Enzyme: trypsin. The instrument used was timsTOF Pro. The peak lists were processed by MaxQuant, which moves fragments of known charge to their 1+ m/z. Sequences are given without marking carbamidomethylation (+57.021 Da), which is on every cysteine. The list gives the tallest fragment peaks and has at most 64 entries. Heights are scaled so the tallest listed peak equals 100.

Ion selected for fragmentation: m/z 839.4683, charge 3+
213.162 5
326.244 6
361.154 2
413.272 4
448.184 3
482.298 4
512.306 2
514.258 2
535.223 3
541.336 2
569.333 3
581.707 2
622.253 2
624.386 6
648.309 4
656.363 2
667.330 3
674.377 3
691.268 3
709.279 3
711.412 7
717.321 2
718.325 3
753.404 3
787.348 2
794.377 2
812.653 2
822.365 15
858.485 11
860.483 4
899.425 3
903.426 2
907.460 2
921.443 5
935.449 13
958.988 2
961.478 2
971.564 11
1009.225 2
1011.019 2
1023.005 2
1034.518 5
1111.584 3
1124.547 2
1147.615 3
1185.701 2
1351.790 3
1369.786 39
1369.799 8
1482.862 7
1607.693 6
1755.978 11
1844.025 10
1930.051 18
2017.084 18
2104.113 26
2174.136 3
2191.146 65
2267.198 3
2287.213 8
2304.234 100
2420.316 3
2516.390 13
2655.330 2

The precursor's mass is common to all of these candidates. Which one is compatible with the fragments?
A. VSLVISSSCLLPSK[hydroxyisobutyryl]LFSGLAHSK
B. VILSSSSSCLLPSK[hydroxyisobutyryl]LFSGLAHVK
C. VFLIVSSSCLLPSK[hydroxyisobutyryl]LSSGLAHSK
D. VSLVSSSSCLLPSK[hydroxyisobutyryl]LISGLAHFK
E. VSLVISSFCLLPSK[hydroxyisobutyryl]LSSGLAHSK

It's B: VILSSSSSCLLPSK[hydroxyisobutyryl]LFSGLAHVK.

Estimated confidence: probable, 90%
Fragment annotation: y6 (624.386), y7 (711.412), y8 (858.485), y9 (971.564), y10 (1185.701), y12 (1369.786), y13 (1482.862), y15 (1755.978), y17 (1930.051), y18 (2017.084), y19 (2104.113), y20 (2191.146), y21 (2304.234), b2 (213.162), b3 (326.244), b4 (413.272), b7 (674.377), b9 (921.443), b10 (1034.518), b11 (1147.615), y12-H2O (1351.790), y20-NH3 (2174.136), y21-NH3 (2287.213), b5-H2O (482.298), b6-H2O (569.333), b7-H2O (656.363), b9-H2O (903.426), precursor (2516.390), int. SCL (361.154), int. SSCL (448.184), int. LPSK[hydroxyisobutyryl] (512.306)